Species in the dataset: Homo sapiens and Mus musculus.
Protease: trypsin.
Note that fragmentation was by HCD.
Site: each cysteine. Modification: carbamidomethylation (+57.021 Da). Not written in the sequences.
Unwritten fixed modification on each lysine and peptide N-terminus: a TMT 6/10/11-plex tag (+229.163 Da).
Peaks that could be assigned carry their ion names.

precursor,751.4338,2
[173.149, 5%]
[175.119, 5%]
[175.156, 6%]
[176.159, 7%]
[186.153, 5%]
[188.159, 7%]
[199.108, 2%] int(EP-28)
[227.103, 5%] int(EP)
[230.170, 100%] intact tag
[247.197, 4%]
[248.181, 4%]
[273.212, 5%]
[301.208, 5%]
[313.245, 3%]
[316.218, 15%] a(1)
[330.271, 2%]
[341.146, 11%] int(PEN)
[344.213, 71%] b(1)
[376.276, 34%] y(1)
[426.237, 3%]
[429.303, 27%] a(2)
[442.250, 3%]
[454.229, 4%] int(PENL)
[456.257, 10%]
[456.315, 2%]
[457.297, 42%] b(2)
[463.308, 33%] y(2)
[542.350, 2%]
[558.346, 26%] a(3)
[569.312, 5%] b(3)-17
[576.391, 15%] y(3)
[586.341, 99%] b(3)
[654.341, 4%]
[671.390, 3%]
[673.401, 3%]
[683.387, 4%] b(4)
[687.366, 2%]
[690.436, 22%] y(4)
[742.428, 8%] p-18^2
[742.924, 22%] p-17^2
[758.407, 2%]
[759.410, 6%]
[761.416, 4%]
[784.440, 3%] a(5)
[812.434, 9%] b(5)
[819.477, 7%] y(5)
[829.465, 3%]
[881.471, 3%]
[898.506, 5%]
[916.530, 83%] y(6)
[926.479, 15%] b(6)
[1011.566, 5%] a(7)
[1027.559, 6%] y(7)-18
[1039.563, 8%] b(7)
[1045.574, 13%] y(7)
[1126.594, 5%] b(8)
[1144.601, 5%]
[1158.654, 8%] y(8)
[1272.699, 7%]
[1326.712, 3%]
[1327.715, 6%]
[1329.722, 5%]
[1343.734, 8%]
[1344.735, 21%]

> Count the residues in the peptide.
Residue count: 9.

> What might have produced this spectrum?
NLEPENLSK (99%)

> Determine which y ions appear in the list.
y1, y2, y3, y4, y5, y6, y7 and y8.

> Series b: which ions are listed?
b1, b2, b3, b4, b5, b6, b7 and b8.

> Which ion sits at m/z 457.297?
m/z 457.297 is b(2): the first 2 residues (NL), charge 1+.